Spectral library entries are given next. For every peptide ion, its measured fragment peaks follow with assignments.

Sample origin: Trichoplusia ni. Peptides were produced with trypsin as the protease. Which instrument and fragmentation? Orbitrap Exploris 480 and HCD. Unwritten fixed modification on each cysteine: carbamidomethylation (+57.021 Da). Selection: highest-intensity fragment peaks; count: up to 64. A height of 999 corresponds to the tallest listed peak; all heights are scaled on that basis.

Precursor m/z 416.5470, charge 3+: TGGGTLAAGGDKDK
129.102 540 y1-H2O
130.086 117 y1-NH3
131.082 618 a2
143.082 73 int(AA)
147.113 121 y1
159.076 519 b2
170.091 47
185.129 72 int(LA)
187.095 48
187.144 141 int(TL-CO)
188.103 71 a3
198.087 88 b3-H2O
215.140 87 int(TL)
216.098 285 b3
226.119 92
227.114 71
244.129 107 y2-H2O
254.151 89
255.109 187 b4-H2O
262.140 135 y2
273.120 191 b4
281.645 118 y5 2+
283.176 59
288.203 71
310.156 244 y6 2+
326.147 61
340.162 58
340.198 157
341.182 54
344.157 50
345.674 266 y7 2+
356.157 246 b5-H2O
368.192 64
372.148 51
372.225 102 y3-H2O
374.167 96 b5
381.194 114 y8 2+
382.210 79
385.551 56
390.234 197 y3
412.215 64
438.256 119
439.231 74
451.231 73
469.240 265 b6-H2O
473.198 193
487.250 136 b6
502.306 196
502.774 260
507.761 47 y11-H2O 2+
522.268 67
540.281 138 b7-H2O
544.236 138
562.286 106 y5
566.825 493
573.792 95 y13 2+
601.292 81 y6-H2O
615.274 95
619.305 979 y6
672.334 95 y7-H2O
690.341 999 y7
761.379 968 y8
874.464 204 y9
931.410 48
Probability: 0.99